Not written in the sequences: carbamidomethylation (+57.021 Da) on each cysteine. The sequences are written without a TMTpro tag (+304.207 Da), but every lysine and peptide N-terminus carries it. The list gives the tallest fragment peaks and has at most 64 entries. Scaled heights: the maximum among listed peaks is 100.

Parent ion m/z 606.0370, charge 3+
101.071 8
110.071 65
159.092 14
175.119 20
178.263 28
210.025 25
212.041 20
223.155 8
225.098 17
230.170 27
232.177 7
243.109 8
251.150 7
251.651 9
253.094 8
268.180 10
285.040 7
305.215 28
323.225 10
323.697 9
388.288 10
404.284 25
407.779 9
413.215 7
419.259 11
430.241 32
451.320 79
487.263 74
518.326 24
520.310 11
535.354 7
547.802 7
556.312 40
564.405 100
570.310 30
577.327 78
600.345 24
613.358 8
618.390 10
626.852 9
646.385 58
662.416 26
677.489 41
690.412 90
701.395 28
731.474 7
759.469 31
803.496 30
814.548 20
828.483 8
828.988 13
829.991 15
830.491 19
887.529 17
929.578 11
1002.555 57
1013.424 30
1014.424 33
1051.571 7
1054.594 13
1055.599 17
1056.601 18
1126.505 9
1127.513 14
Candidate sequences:
1. VNQIQDHLLK 99%
Modified residues: only the fixed ones
Elemental formula: C69[13C]14H140N18[15N]4O22
Theoretical neutral mass: 1815.0864 Da
Error: +1.5 ppm
Intensity explained: 41%
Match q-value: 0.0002
Fragment assignments: 451.320 y1; 564.405 y2; 677.489 y3; 814.548 y4; 407.779 y4++; 929.578 y5; 404.284 b1; 518.326 b2; 646.385 b3; 759.469 b4; 887.529 b5; 1002.555 b6; 570.310 b7++; 626.852 b8++; 618.390 a3; 731.474 a4; 101.071 imm Q; 110.071 imm H; 305.215 tag ion

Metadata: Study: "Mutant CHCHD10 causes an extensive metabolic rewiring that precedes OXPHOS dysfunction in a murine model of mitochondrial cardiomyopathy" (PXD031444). This one is from Mus musculus. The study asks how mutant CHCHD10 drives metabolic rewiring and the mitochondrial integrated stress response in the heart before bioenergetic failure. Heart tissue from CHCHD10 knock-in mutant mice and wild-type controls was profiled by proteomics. Conditions of this sample: material: heart. The peptides result from digestion with trypsin. Spectra were acquired by HCD fragmentation; the instrument was Orbitrap Fusion Lumos.